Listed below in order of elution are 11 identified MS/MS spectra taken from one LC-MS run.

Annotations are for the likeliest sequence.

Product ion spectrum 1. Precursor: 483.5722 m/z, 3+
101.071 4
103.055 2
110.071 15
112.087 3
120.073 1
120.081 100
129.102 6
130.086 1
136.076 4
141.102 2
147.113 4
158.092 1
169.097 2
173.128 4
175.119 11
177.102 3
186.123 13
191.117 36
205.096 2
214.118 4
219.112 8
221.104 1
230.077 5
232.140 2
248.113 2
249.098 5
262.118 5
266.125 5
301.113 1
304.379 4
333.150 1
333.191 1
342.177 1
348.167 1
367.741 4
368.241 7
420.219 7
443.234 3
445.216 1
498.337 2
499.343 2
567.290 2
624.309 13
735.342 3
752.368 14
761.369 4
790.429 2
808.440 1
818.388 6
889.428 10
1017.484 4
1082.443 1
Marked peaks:
* 175.119 = y1 +R
* 232.140 = y2 +G
* 333.191 = y3 +T
* 420.219 = y4 +S
* 567.290 = y5 +F
* 624.309 = y6 +G
* 752.368 = y7 +Q
* 889.428 = y8 +H
* 445.216 = y8++
* 1017.484 = y9 +Q
* 219.112 = b2 +AF
* 158.092 = y1-NH3
* 735.342 = y7-NH3
* 191.117 = a2
* 177.102 = int GF-CO
* 186.123 = int NV-CO
* 205.096 = int GF
* 214.118 = int NV
* 262.118 = int FN
* 266.125 = int QH
* 342.177 = int NVQ
* 101.071 = Q immonium
* 110.071 = H immonium
* 112.087 = R-NH3 immonium
* 120.081 = F immonium
Putative peptide: AFNVQHQGFSTGR 0.99
Calculated mass: 1447.6957 Da
Precursor mass error: -0.6 ppm
From protein: Cytochrome b5 heme-binding domain-containing protein (PCOR1329_LOCUS17516, A0ABN9R4H5)
Observed mass: 1447.695 Da
Residues whose order the peaks leave open: A1-F2, N3-V4

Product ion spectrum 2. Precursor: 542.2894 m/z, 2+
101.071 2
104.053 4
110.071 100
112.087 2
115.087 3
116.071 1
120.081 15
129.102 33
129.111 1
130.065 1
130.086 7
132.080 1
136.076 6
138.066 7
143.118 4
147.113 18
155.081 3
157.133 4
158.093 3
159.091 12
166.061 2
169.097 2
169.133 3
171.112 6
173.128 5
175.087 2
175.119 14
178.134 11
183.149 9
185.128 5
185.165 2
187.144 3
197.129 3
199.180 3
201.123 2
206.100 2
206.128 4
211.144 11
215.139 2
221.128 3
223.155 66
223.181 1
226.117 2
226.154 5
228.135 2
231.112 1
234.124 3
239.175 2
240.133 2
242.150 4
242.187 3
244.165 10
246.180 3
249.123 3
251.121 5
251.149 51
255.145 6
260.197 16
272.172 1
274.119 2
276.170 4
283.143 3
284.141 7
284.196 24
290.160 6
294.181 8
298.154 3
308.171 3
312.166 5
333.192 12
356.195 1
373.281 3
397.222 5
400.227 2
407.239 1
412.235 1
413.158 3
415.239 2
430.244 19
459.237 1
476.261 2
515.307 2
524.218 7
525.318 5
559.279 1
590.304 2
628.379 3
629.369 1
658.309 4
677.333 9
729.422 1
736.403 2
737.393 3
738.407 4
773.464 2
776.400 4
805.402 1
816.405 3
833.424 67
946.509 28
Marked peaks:
* 175.119 = y1 +R
* 272.172 = y2 +P
* 476.261 = y4 +FG
* 590.304 = y5 +N
* 677.333 = y6 +S
* 776.400 = y7 +V
* 833.424 = y8 +G
* 946.509 = y9 +L
* 251.149 = b2 +HL
* 308.171 = b3 +G
* 407.239 = b4 +V
* 158.093 = y1-NH3
* 255.145 = y2-NH3
* 312.166 = y3-NH3
* 459.237 = y4-NH3
* 816.405 = y8-NH3
* 290.160 = b3-H2O
* 223.155 = a2
* 143.118 = int LG-CO
* 155.081 = int GP
* 171.112 = int LG
* 110.071 = H immonium
* 112.087 = R-NH3 immonium
* 120.081 = F immonium
Putative peptide: HLGVSNFGPR 0.99
Calculated mass: 1082.5621 Da
Precursor mass error: +2.0 ppm
From protein: NADP-dependent oxidoreductase domain-containing protein (PCOR1329_LOCUS23644, A0ABN9RTQ4)
Observed mass: 1082.564 Da
Residues whose order the peaks leave open: F7-G8

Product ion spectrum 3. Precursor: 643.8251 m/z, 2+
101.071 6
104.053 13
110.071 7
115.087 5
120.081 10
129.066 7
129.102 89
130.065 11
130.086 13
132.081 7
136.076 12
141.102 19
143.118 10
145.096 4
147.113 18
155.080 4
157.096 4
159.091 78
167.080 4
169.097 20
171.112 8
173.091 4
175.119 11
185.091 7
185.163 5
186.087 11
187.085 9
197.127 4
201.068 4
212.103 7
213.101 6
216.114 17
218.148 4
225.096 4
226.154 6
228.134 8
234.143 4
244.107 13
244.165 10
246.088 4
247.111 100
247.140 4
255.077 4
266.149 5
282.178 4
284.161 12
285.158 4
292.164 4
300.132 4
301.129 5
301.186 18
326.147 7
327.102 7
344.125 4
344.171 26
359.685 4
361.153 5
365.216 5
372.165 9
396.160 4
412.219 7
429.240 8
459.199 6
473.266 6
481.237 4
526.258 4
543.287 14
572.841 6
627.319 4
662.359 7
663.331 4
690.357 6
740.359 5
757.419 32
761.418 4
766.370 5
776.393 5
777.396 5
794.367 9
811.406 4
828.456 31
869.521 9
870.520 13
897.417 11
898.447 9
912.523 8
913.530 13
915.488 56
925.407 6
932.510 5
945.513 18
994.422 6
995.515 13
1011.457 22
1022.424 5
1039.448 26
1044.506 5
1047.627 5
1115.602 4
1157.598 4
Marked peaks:
* 147.113 = y1 +K
* 244.165 = y2 +P
* 301.186 = y3 +G
* 429.240 = y4 +Q
* 543.287 = y5 +N
* 757.419 = y7 +LT
* 828.456 = y8 +A
* 915.488 = y9 +S
* 129.066 = b2 +AG
* 186.087 = b3 +G
* 372.165 = b4 +W
* 459.199 = b5 +S
* 129.102 = y1-H2O
* 130.086 = y1-NH3
* 226.154 = y2-H2O
* 284.161 = y3-NH3
* 412.219 = y4-NH3
* 526.258 = y5-NH3
* 101.071 = a2
* 344.171 = a4
* 300.132 = int NQG
* 301.129 = int GGW
* 159.091 = W immonium
Putative peptide: AGGWSALTNQGPK 0.99
Calculated mass: 1285.6415 Da
Precursor mass error: -4.5 ppm
Observed mass: 1285.636 Da
Residues whose order the peaks leave open: A1-G2, L7-T8

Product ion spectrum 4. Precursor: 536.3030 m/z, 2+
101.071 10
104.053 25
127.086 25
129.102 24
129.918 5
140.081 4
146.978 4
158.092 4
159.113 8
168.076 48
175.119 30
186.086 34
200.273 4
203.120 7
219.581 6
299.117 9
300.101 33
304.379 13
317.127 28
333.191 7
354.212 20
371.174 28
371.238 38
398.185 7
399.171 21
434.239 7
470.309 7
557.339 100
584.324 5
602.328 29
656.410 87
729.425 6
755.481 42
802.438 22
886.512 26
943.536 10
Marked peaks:
* 175.119 = y1 +R
* 371.238 = y3 +PV
* 470.309 = y4 +V
* 557.339 = y5 +S
* 656.410 = y6 +V
* 755.481 = y7 +V
* 886.512 = y8 +M
* 943.536 = y9 +G
* 186.086 = b2 +QG
* 317.127 = b3 +M
* 354.212 = y3-NH3
* 168.076 = b2-H2O
* 299.117 = b3-H2O
* 300.101 = b3-NH3
* 398.185 = b4-H2O
* 399.171 = b4-NH3
* 101.071 = a1
* 158.092 = a2
* 104.053 = M immonium
Putative peptide: QGMVVSVPVR 0.99
Calculated mass: 1070.5906 Da
Precursor mass error: +0.7 ppm
From protein: N-acetyl-gamma-glutamyl-phosphate reductase dimerisation domain-containing protein (PCOR1329_LOCUS21426, A0ABN9RNN5)
Observed mass: 1070.591 Da
Residues whose order the peaks leave open: P8-V9

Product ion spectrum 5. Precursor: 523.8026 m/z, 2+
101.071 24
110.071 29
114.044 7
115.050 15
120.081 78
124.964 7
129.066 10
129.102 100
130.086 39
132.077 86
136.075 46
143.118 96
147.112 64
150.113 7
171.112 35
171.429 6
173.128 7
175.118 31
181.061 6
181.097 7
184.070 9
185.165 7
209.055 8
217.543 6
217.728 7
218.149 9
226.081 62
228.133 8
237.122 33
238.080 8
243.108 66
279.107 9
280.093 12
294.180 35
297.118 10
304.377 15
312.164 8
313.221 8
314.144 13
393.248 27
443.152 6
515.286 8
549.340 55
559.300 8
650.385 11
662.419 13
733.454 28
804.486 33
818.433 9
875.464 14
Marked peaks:
* 147.112 = y1 +K
* 294.180 = y2 +F
* 393.248 = y3 +V
* 549.340 = y5 +GV
* 662.419 = y6 +I
* 733.454 = y7 +A
* 804.486 = y8 +A
* 243.108 = b2 +NQ
* 314.144 = b3 +A
* 129.102 = y1-H2O
* 130.086 = y1-NH3
* 226.081 = b2-NH3
* 297.118 = b3-NH3
* 515.286 = precursor-NH3++
* 143.118 = int IG-CO
* 171.112 = int IG
* 101.071 = Q immonium
* 120.081 = F immonium
Putative peptide: NQAAIGVVFK 0.99
Calculated mass: 1045.5920 Da
Precursor mass error: -1.3 ppm
From protein: Cytoplasmic dynein 2 heavy chain 1 (PCOR1329_LOCUS22293, A0ABN9RR54)
Observed mass: 1045.591 Da
Residues whose order the peaks leave open: N1-Q2, G6-V7

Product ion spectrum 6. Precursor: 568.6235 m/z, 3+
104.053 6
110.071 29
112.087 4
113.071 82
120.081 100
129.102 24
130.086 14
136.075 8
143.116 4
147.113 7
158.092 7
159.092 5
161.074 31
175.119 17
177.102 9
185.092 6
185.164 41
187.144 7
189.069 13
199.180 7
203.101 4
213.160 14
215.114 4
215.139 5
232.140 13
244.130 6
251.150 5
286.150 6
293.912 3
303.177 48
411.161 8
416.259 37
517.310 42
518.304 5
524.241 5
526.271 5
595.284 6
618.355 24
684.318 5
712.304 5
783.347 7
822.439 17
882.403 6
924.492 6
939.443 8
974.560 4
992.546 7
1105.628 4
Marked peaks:
* 175.119 = y1 +R
* 232.140 = y2 +G
* 303.177 = y3 +A
* 416.259 = y4 +I
* 517.310 = y5 +T
* 618.355 = y6 +T
* 822.439 = y8 +GF
* 992.546 = y10 +AV
* 1105.628 = y11 +L
* 189.069 = b2 +GM
* 712.304 = b7
* 783.347 = b8 +A
* 882.403 = b9 +V
* 939.443 = b10 +G
* 158.092 = y1-NH3
* 215.114 = y2-NH3
* 286.150 = y3-NH3
* 974.560 = y10-H2O
* 161.074 = a2
* 185.092 = int TT-H2O
* 187.144 = int TI-CO
* 203.101 = int TT
* 215.139 = int TI
* 251.150 = int HL
* 411.161 = int SGEH
* 104.053 = M immonium
* 110.071 = H immonium
* 112.087 = R-NH3 immonium
* 120.081 = F immonium
Putative peptide: GMSGEHLAVGFTTIAGR 0.99
Calculated mass: 1702.8461 Da
Precursor mass error: +1.5 ppm
From protein: K Homology domain-containing protein (PCOR1329_LOCUS5810, A0ABN9PTC2)
Observed mass: 1702.849 Da
Residues whose order the peaks leave open: G1-M2, S3-H6

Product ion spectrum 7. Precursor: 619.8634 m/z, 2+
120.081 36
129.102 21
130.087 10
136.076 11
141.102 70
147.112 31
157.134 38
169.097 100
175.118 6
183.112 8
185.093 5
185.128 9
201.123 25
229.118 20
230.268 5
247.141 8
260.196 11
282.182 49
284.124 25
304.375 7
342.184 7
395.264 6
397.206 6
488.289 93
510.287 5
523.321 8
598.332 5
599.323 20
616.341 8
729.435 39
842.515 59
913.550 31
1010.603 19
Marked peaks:
* 147.112 = y1 +K
* 260.196 = y2 +L
* 488.289 = y4 +PM
* 616.341 = y5 +Q
* 729.435 = y6 +L
* 842.515 = y7 +L
* 913.550 = y8 +A
* 1010.603 = y9 +P
* 229.118 = b2 +ID
* 397.206 = b4 +PA
* 510.287 = b5 +L
* 129.102 = y1-H2O
* 130.087 = y1-NH3
* 599.323 = y5-NH3
* 201.123 = a2
* 141.102 = int PA-CO
* 157.134 = int AL-CO
* 169.097 = int PA
* 185.128 = int AL
* 282.182 = int PAL
* 284.124 = int DPA
* 342.184 = int PML
* 395.264 = int PALL
* 523.321 = int PALLQ
Putative peptide: IDPALLQPMLK 0.99
Calculated mass: 1237.7104 Da
Precursor mass error: +1.5 ppm
From protein: RNA helicase (PCOR1329_LOCUS23537, A0ABN9RTA6)
Observed mass: 1237.712 Da
Residues whose order the peaks leave open: I1-D2, P8-M9

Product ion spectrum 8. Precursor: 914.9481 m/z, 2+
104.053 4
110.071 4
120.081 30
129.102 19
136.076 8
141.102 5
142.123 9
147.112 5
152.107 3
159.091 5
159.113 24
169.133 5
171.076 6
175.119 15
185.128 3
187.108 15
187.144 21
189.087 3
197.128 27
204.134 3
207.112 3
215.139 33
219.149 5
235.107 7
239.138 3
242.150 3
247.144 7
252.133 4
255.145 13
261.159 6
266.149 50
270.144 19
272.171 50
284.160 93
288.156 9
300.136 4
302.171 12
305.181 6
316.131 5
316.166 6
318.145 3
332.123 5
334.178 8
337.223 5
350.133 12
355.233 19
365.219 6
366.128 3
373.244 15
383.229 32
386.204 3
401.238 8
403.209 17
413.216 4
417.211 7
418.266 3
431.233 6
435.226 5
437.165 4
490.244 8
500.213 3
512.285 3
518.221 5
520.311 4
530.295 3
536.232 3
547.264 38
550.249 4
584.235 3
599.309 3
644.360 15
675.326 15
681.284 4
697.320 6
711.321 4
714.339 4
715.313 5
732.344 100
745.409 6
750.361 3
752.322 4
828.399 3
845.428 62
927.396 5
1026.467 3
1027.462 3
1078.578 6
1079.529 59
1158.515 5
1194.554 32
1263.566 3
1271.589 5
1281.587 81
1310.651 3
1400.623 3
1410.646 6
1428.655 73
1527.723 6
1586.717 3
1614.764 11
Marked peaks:
* 175.119 = y1 +R
* 272.171 = y2 +P
* 403.209 = y3 +M
* 490.244 = y4 +S
* 547.264 = y5 +G
* 675.326 = y6 +Q
* 732.344 = y7 +G
* 845.428 = y8 +L
* 1079.529 = y10 +YA
* 1194.554 = y11 +D
* 1281.587 = y12 +S
* 1428.655 = y13 +F
* 1527.723 = y14 +V
* 1614.764 = y15 +S
* 215.139 = b2 +LT
* 302.171 = b3 +S
* 401.238 = b4 +V
* 750.361 = b7 +FSD
* 255.145 = y2-NH3
* 714.339 = y7-H2O
* 715.313 = y7-NH3
* 828.399 = y8-NH3
* 1263.566 = y12-H2O
* 1410.646 = y13-H2O
* 197.128 = b2-H2O
* 284.160 = b3-H2O
* 383.229 = b4-H2O
* 530.295 = b5-H2O
* 187.144 = a2
* 373.244 = a4
* 159.113 = int SV-CO
* 171.076 = int TS-H2O
* 185.128 = int AL
* 187.108 = int SV
* 189.087 = int TS
* 207.112 = int FS-CO
* 219.149 = int VF-CO
* 235.107 = int FS
* 242.150 = int ALG
* 247.144 = int VF
* 270.144 = int TSV-H2O
* 288.156 = int TSV
* 316.131 = int SMP
* 316.166 = int SVF-H2O
* 332.123 = int FSD-H2O
* 334.178 = int SVF
* 350.133 = int FSD
* 366.128 = int SDY
* 435.226 = int TSVF
* 437.165 = int SDYA
* 104.053 = M immonium
* 120.081 = F immonium
* 136.076 = Y immonium
Putative peptide: LTSVFSDYALGQGSMPR 0.99
Calculated mass: 1827.8825 Da
Precursor mass error: -0.5 ppm
From protein: Uncharacterized protein (PCOR1329_LOCUS34510, A0ABN9T128)
Observed mass: 1827.882 Da
Residues whose order the peaks leave open: L1-T2, Y8-A9

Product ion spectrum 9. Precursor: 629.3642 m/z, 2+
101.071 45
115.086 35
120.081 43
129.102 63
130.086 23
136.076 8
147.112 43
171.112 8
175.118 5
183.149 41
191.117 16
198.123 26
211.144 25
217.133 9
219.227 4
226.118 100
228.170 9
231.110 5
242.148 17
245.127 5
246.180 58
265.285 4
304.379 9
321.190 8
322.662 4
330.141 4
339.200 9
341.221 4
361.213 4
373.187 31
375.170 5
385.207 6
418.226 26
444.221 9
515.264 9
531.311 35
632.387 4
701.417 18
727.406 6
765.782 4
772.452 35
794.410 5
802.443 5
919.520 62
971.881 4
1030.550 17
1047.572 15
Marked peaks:
* 147.112 = y1 +K
* 246.180 = y2 +V
* 418.226 = y4 +GD
* 531.311 = y5 +L
* 701.417 = y7 +AV
* 772.452 = y8 +A
* 919.520 = y9 +F
* 1047.572 = y10 +Q
* 211.144 = b2 +LP
* 339.200 = b3 +Q
* 727.406 = b7
* 129.102 = y1-H2O
* 130.086 = y1-NH3
* 228.170 = y2-H2O
* 1030.550 = y10-NH3
* 321.190 = b3-H2O
* 183.149 = a2
* 171.112 = int AV
* 198.123 = int PQ-CO
* 226.118 = int PQ
* 242.148 = int AAV
* 373.187 = int PQF
* 385.207 = int VLGD
* 444.221 = int PQFA
* 101.071 = Q immonium
* 120.081 = F immonium
Putative peptide: LPQFAAVLGDVK 0.99
Calculated mass: 1256.7129 Da
Precursor mass error: +0.8 ppm
From protein: GST C-terminal domain-containing protein (PCOR1329_LOCUS51177, A0ABN9USA5)
Observed mass: 1256.714 Da
Residues whose order the peaks leave open: L1-P2, A6-V7, G9-D10

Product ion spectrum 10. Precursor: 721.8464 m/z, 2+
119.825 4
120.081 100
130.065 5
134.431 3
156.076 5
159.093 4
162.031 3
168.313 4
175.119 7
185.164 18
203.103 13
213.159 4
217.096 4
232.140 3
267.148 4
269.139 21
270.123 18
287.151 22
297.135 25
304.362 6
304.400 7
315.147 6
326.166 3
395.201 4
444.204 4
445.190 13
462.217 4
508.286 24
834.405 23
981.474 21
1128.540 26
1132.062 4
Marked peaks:
* 175.119 = y1 +R
* 232.140 = y2 +G
* 395.201 = y3 +Y
* 508.286 = y4 +I
* 834.405 = y7 +NPD
* 981.474 = y8 +F
* 1128.540 = y9 +F
* 315.147 = b2 +QW
* 462.217 = b3 +F
* 297.135 = b2-H2O
* 444.204 = b3-H2O
* 445.190 = b3-NH3
* 287.151 = a2
* 120.081 = F immonium
* 159.093 = W immonium
Putative peptide: QWFFNPDIYGR 0.99
Calculated mass: 1441.6779 Da
Precursor mass error: +0.3 ppm
From protein: Uncharacterized protein (PCOR1329_LOCUS80114, A0ABN9XYV4)
Observed mass: 1441.678 Da
Residues whose order the peaks leave open: Q1-W2, N5-D7

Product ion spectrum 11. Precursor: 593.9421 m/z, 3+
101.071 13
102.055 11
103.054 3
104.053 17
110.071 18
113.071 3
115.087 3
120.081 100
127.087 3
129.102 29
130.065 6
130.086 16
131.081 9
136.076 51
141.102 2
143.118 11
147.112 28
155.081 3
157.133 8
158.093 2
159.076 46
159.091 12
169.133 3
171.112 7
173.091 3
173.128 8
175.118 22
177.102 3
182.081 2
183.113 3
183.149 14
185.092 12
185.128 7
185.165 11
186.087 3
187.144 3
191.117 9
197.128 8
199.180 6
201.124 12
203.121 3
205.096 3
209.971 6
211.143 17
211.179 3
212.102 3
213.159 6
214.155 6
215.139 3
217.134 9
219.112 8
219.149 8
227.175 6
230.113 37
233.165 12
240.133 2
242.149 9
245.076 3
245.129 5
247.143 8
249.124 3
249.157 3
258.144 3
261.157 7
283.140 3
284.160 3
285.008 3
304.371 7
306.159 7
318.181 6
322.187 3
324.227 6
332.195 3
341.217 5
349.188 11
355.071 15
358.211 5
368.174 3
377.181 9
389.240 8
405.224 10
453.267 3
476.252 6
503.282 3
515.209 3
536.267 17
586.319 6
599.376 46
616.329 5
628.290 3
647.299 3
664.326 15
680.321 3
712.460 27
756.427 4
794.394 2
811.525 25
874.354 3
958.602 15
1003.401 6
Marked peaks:
* 175.118 = y1 +R
* 306.159 = y2 +M
* 405.224 = y3 +V
* 203.121 = y3++
* 536.267 = y4 +M
* 664.326 = y5 +Q
* 368.174 = b3 +MVH
* 515.209 = b4 +M(+15.99)
* 628.290 = b5 +L
* 874.354 = b7 +MD
* 1003.401 = b8 +E
* 158.093 = y1-NH3
* 647.299 = y5-NH3
* 101.071 = Q immonium
* 102.055 = E immonium
* 104.053 = M immonium
* 110.071 = H immonium
Putative peptide: MVHM(+15.99)LMDELQMVMR 0.85; or something unlisted 0.15
Calculated mass: 1778.8010 Da
Precursor mass error: +1.9 ppm
From protein: FMN hydroxy acid dehydrogenase domain-containing protein (PCOR1329_LOCUS66617, A0ABN9WEL6)
Observed mass: 1778.804 Da
Residues whose order the peaks leave open: M1-H3, M6-D7

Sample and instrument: The biological material was derived from Prorocentrum donghaiense. Metaproteomic comparison of field-collected cells of the bloom-forming marine dinoflagellate Prorocentrum donghaiense at non-bloom, mid-bloom and late-bloom stages, asking how high biomass growth is sustained under low CO2 and inorganic nutrients. The deposited runs appear to be high-pH fractions of peptide samples. The sample: material: cells (field phytoplankton); setting: coastal sea, dinoflagellate bloom area; extract: tryptic peptides, high-pH reversed-phase fraction. Protein digestion was performed with trypsin. Precursors were fragmented using HCD; instrument: Q Exactive HF.